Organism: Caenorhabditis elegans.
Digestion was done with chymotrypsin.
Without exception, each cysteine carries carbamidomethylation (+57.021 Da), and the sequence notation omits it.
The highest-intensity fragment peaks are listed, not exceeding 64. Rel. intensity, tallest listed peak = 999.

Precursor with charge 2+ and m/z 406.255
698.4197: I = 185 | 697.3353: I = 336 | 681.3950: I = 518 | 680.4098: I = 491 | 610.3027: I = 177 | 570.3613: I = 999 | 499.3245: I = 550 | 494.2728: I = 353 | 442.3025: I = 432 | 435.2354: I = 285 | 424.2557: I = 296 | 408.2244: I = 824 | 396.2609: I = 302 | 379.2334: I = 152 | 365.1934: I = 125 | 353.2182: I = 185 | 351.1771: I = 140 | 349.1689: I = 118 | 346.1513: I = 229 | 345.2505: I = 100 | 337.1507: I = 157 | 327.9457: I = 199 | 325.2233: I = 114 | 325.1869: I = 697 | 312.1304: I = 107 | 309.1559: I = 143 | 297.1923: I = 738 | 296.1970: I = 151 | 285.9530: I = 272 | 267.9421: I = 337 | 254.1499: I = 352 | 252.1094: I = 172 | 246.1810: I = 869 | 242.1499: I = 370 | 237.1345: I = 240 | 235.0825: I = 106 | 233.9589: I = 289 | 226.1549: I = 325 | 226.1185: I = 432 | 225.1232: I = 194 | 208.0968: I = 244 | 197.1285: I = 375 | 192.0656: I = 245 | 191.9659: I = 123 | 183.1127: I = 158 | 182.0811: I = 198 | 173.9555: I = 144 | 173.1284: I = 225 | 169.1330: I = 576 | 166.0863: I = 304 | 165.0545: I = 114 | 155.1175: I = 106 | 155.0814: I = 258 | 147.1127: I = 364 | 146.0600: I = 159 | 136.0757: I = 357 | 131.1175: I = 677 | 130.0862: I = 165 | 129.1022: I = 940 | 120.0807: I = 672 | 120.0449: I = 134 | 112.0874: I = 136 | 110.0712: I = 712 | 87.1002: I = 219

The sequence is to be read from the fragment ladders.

For the precursor at m/z 406.255 in charge state 2+, the neutral mass is 810.495 Da.

y series, reading in from the C-terminus, initial value water plus a proton (19.018):
y1 147.1127: +128.0949 = K
y2 246.1810: +99.0683 = V
y3 345.2505: +99.0695 = V
y4 442.3025: +97.0520 = P
y5 499.3245: +57.0220 = G
y6 570.3613: +71.0368 = A
y7 698.4197: +128.0584 = Q
Final y -> MH+: 113.08 = L/I

The matched peptide reads IQAGPVVK and has a calculated mass of 810.496 Da. Caveat: nothing in these steps tells L from I.

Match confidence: almost certain
Explained peaks: y1-H2O at 129.10, y1-NH3 at 130.09, y1 at 147.11, b2-NH3 at 225.12, int. AGP at 226.12, b2 at 242.15, y2 at 246.18, int. GPV at 254.15, int. PVV at 296.20, int. AGPV at 325.19, y3 at 345.25, int. GPVV at 353.22, y4 at 442.30, y5 at 499.32, y6 at 570.36, y7-NH3 at 681.40, y7 at 698.42